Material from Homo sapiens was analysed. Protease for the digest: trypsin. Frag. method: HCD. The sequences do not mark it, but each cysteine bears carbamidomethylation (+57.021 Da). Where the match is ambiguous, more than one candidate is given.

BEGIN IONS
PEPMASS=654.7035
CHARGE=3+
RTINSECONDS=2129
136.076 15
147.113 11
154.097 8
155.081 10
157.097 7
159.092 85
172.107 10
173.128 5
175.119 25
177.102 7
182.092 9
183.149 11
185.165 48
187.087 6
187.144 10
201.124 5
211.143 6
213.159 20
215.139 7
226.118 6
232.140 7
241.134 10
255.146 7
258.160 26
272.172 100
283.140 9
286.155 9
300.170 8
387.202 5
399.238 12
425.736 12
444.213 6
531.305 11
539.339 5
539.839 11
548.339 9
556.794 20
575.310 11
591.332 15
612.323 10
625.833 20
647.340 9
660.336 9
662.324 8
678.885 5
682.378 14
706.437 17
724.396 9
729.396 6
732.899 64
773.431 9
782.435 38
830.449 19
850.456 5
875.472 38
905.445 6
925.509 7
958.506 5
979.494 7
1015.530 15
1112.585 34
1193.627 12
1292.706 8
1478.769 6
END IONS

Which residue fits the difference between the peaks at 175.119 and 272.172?
A residue mass of 97.053, that of proline (P), matches the observed gap of 97.053.

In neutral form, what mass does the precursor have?
1961.089 Da, calculated as (m/z − 1.00728) × 3.

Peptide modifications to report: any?
No modifications to list.

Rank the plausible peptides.
VLWVTLTGIEGHRVEPR
Estimated probability: 99%

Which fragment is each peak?
mz,ion
272.172,y2+
159.092,W immonium
732.899,y13++
185.165,a2+
875.472,y15++
782.435,y14++
258.160,internal-WV-CO
175.119,y1+
625.833,y11++
213.159,b2+
682.378,y12++
399.238,b3+
425.736,y7++
575.310,y10++
187.144,internal-TL-CO
773.431,y14-H2O++
286.155,internal-WV
300.170,internal-LW
215.139,internal-TL
255.146,y2-NH3+
201.124,internal-VT
173.128,internal-VT-CO
850.456,y7+
387.202,internal-WVT

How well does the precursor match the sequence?
The m/z calculates to 654.7022, so the error is +2.0 ppm.

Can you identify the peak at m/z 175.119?
Peak at m/z 175.119, assigned y1+: the last residue (R), charge 1+.

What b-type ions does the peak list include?
b2 and b3.

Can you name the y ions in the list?
y1, y2, y7, y10, y11, y12, y13, y14 and y15.